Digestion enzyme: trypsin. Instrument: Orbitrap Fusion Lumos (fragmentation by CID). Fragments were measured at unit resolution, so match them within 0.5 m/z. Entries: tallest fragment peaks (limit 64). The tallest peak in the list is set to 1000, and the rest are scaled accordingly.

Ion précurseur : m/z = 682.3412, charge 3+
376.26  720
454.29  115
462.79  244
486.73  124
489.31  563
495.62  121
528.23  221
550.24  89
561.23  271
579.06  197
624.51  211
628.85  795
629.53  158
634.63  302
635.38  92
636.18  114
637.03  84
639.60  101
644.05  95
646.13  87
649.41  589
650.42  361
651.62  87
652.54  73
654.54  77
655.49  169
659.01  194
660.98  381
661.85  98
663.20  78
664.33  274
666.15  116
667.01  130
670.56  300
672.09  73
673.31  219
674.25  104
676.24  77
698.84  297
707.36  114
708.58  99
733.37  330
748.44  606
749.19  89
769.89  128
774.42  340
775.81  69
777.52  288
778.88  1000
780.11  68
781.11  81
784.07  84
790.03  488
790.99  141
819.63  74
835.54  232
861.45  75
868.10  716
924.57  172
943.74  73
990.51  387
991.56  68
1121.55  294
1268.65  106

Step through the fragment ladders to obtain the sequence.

Neutral precursor mass: 2044.002 Da, from m/z 682.3412 at charge 3+.

y ladder from the C-terminus, baseline water + proton = 19.018:
y1 376.26: +357.24 = K(+229.16)
y2 489.31: +113.05 = L/I
y3 649.41: +160.10 = C(+57.02)
y4 777.52: +128.11 = Q
y5 924.57: +147.05 = a mass that would fit F, or M(+15.99)
Between the last y ion and the whole peptide (MH+): 1120.44 = a gap of unknown composition

Take a proton (1.007) as the start and read the b series from the N-terminus:
b ion 774.42: +773.41 = a gap of unknown composition
b ion 861.45: +87.03 = S
b ion 990.51: +129.06 = E
b ion 1121.55: +131.04 = M
b ion 1268.65: +147.10 = a mass that would fit F, or M(+15.99)

Together the steps give [gap 773.41]SEM[gap 147.10]QC[Carbamidomethyl]LK[TMT6plex], with each open stretch written as its mass. Leu and Ile weigh the same, so both are written L.

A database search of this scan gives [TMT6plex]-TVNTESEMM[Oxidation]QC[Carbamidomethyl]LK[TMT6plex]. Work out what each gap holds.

773.41: [TMT6plex]-TVNTE, 773.412 by calculation
147.10: M[Oxidation], 147.035 by calculation
Total: 2044.004 Da calculated, 2044.002 Da from the precursor.

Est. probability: 0.99
Fragment ions: [(376.26, "y1"), (489.31, "y2"), (649.41, "y3"), (777.52, "y4"), (924.57, "y5"), (462.79, "y5 2+"), (528.23, "y6 2+"), (636.18, "y8 2+"), (774.42, "b5"), (861.45, "b6"), (990.51, "b7"), (1121.55, "b8"), (561.23, "b8 2+"), (1268.65, "b9"), (634.63, "b9 2+"), (698.84, "b10 2+"), (778.88, "b11 2+"), (835.54, "b12 2+"), (486.73, "b7-H2O 2+"), (769.89, "b11-H2O 2+"), (991.56, "b7 13C")]